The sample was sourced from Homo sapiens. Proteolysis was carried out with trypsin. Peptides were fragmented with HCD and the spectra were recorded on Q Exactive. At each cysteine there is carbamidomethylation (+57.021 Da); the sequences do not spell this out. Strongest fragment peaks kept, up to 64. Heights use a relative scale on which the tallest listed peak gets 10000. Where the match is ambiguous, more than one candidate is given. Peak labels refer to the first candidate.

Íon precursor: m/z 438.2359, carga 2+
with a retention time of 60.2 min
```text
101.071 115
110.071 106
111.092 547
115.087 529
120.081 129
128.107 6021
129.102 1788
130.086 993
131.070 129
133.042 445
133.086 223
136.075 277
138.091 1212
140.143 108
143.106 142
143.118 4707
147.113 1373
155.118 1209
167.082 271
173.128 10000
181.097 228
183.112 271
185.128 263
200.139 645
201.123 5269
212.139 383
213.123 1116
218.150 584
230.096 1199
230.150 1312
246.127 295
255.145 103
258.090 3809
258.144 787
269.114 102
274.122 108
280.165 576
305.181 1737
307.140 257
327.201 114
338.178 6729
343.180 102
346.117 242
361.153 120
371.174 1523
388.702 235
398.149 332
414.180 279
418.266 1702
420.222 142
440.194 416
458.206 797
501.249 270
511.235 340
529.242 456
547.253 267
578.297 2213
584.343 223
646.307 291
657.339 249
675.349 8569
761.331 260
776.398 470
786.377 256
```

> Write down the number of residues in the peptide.
The peptide has 8 residues.

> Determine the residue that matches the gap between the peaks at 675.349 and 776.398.
Observed difference: 101.049. Matching residue: threonine (T). Residue mass: 101.048.

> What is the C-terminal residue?
The residue is lysine (K).

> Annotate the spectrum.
{"y1-H2O": 129.10, "y1-NH3": 130.09, "C(cam) immonium": 133.04, "y1": 147.11, "a2": 173.13, "b2-H2O": 183.11, "y2-H2O": 200.14, "b2": 201.12, "y2": 218.15, "PC-CO internal": 230.10, "CI-CO internal": 246.13, "PC internal": 258.09, "CI internal": 274.12, "b3-H2O": 280.17, "y3": 305.18, "y6^2": 338.18, "CIS internal": 361.15, "PCI internal": 371.17, "y7^2": 388.70, "y4": 418.27, "b4-H2O": 440.19, "b4": 458.21, "PCISA internal": 529.24, "y5": 578.30, "y6-H2O": 657.34, "y6": 675.35, "y7": 776.40}

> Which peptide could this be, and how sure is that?
VTPCISAK
Chance of being right: 0.99

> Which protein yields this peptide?
Arginase-1 (ARG1, P05089), residues 165 to 172.

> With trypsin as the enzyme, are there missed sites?
None.

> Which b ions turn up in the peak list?
b2 and b4.

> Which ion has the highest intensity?
m/z 173.128 = a2; the first 2 residues (VT), charge 1+, minus CO.